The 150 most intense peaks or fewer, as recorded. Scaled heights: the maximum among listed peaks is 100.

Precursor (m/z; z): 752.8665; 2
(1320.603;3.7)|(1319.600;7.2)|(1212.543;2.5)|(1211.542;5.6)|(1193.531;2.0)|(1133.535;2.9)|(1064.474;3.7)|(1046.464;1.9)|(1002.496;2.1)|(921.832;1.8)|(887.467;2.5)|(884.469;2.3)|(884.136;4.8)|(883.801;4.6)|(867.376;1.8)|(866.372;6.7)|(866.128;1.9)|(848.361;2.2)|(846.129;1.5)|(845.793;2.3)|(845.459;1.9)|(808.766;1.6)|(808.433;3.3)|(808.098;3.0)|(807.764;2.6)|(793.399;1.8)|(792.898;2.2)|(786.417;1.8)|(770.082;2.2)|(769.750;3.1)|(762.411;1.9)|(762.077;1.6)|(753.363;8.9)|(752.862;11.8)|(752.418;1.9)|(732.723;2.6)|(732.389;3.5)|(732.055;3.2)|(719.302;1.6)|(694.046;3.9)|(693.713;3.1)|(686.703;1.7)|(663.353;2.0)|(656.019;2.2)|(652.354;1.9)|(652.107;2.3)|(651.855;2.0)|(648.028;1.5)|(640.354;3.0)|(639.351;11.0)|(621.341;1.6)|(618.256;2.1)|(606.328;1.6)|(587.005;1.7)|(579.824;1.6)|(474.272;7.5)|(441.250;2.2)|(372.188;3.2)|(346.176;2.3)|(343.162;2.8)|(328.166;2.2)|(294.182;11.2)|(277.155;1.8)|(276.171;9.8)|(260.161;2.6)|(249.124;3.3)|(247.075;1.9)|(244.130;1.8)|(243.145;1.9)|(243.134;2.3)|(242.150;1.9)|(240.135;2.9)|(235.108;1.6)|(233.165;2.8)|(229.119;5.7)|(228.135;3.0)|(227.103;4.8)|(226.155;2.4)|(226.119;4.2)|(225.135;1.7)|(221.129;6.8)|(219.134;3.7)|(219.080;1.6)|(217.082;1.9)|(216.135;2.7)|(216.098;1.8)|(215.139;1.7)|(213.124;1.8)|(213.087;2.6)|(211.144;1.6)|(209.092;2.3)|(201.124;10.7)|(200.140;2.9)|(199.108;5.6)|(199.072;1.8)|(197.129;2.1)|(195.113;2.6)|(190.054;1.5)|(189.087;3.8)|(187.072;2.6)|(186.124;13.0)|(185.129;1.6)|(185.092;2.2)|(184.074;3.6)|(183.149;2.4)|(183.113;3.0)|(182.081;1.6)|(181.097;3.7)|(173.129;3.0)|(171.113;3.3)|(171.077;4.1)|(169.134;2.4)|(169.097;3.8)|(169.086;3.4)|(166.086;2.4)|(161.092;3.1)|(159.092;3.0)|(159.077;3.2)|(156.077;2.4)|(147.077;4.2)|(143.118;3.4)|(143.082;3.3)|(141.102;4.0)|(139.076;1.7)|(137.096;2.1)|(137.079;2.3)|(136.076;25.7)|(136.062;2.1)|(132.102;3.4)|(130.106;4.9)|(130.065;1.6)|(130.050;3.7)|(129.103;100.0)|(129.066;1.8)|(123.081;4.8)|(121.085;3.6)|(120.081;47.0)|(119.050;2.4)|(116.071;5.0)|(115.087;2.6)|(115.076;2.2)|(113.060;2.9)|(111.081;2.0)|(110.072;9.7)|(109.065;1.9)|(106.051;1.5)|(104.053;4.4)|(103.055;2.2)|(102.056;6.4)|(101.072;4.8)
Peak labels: 166.086 y1 +F, 294.182 y2 +K, 441.250 y3 +F, 639.351 y5 +PT, 786.417 y6 +F, 887.467 y7 +T, 1002.496 y8 +D, 1133.535 y9 +M, 1319.600 y11 +GE, 186.124 b2 +GK, 243.145 b3 +G, 372.188 b4 +E, 618.256 b6 +MD, 719.302 b7 +T, 866.372 b8 +F, 1064.474 b10 +PT, 1211.542 b11 +F, 276.171 y2-18, 277.155 y2-17, 621.341 y5-18, 169.097 b2-17, 225.135 b3-18, 226.119 b3-17, 848.361 b8-18, 1046.464 b10-18, 1193.531 b11-18, 752.862 precursor^2, 328.166 int. TFP-18, 346.176 int. TFP, 474.272 int. PTFK, 102.056 imm(E), 104.053 imm(M), 120.081 imm(F), 121.085 imm(F) iso1, 640.354 y5 iso1, 753.363 precursor^2 iso1, 867.376 b8 iso1, 1212.543 b11 iso1, 1320.603 y11 iso1
Best hit: GKGEMDTFPTFKF
Confidence in the match: 99%
Could also be: none found
Modifications: none | Calculated mass: 1503.7068 Da | Precursor error: +7.7 ppm | Backbone bonds with an ion: 10 of 12 | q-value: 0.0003 | Taxon: Mus musculus | Stretches of unproven order: G1-K2, P9-T10

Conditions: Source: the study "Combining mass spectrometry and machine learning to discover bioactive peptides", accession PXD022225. Species of origin: Mus musculus. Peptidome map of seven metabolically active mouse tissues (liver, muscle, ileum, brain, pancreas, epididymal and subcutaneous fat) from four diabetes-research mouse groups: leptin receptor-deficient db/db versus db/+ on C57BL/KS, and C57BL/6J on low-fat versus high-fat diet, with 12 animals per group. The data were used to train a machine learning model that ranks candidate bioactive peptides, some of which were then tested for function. Sample details: material: brain; strain: C57BL/KS; genotype: Lepr db/+; health: lean control; time: age 15 weeks. No enzymatic digestion preceded the measurement of these peptides. Which fragmentation method? HCD.